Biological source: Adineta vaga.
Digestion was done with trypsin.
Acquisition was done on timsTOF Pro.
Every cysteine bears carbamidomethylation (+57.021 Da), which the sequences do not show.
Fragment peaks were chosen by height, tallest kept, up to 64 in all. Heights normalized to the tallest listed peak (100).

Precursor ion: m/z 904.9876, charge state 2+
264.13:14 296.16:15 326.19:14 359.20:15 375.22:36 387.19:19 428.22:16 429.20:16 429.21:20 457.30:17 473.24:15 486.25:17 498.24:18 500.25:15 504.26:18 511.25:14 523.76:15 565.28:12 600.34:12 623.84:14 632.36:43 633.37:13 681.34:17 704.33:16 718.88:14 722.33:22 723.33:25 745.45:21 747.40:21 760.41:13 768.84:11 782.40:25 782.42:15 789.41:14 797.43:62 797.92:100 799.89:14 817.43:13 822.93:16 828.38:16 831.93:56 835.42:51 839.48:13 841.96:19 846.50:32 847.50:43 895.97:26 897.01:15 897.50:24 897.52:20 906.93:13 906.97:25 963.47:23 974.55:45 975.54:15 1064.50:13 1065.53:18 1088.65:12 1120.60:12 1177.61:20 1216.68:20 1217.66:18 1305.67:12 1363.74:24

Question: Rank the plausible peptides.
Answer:
#1 SKTEFEIQTLKEEVK (high)

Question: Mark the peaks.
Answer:
- 375.22: y(3)
- 387.19: int. KEE
- 428.22: b(4)-H2O
- 429.20: b(4)-NH3
- 473.24: b(8)-H2O++
- 486.25: y(4)-H2O
- 504.26: y(4)
- 523.76: b(9)-H2O++
- 600.34: y(10)-NH3++
- 632.36: y(5)
- 704.33: b(6)-H2O
- 722.33: b(6)
- 745.45: y(6)
- 782.40: b(13)++
- 797.43: y(13)++
- 797.92: y(13)++ M+1
- 817.43: b(7)-H2O
- 822.93: b(14)-H2O++
- 831.93: b(14)++
- 835.42: b(7)
- 846.50: y(7)
- 895.97: p-H2O++
- 963.47: b(8)
- 974.55: y(8)
- 1177.61: b(10)
- 1216.68: y(10)
- 1363.74: y(11)

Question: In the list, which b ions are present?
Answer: b6, b7, b8, b10, b13 and b14.